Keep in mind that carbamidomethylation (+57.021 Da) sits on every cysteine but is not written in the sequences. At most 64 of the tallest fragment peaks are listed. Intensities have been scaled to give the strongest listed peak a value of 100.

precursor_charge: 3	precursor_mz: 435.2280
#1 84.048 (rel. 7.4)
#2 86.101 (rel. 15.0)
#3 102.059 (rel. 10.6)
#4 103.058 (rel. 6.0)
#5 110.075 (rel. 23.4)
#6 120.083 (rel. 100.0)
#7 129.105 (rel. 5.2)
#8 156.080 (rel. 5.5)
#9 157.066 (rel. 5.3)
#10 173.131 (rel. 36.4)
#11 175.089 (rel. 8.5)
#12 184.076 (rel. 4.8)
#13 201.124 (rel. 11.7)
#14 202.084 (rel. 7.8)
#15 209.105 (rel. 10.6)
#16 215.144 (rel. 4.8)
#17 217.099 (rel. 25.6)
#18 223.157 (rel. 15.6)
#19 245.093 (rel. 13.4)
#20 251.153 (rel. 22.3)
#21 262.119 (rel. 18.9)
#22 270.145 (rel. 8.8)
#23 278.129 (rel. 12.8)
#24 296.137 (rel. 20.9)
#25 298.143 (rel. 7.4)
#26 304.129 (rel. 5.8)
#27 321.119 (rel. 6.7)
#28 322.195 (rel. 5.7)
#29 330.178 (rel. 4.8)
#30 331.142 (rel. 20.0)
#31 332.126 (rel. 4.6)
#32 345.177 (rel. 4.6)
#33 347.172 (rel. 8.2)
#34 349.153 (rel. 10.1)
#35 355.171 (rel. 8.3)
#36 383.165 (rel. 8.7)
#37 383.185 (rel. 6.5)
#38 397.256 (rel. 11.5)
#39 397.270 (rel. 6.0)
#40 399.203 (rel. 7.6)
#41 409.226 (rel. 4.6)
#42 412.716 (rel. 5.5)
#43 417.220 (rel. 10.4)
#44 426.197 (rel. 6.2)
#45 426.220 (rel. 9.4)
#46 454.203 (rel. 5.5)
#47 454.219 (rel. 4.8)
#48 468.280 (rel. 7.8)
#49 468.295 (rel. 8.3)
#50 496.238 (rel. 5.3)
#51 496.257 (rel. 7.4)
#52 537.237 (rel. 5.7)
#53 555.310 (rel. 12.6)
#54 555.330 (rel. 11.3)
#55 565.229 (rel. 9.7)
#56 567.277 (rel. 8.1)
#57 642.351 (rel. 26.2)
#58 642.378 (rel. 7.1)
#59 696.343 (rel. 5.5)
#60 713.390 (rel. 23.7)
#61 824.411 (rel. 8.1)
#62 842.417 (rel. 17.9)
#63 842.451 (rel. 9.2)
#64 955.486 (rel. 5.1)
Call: FNSLEASSAHLK - 99%
PTMs: none | Theoretical neutral mass: 1302.6568 Da | Precursor error: +4.1 ppm | Explained intensity: 39% | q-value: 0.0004 | Observed mass: 1302.662 Da | Order taken from the database: F1-N2, H10-K12
Fragment assignments: F immonium 120.083, y6 642.351, y7 713.390, internal SAH 296.137, b3-H2O 331.142, b2 262.119, b2-NH3 245.093, y3 397.256, y5 555.330, b3 349.153, y8 842.451, y4 468.295, y8-H2O 824.411, y8-H2O(2+) 412.716, b3-NH3 332.126

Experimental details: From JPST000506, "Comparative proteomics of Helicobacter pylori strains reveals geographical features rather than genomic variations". Sample conditions: organism: Helicobacter pylori. Digestion: trypsin.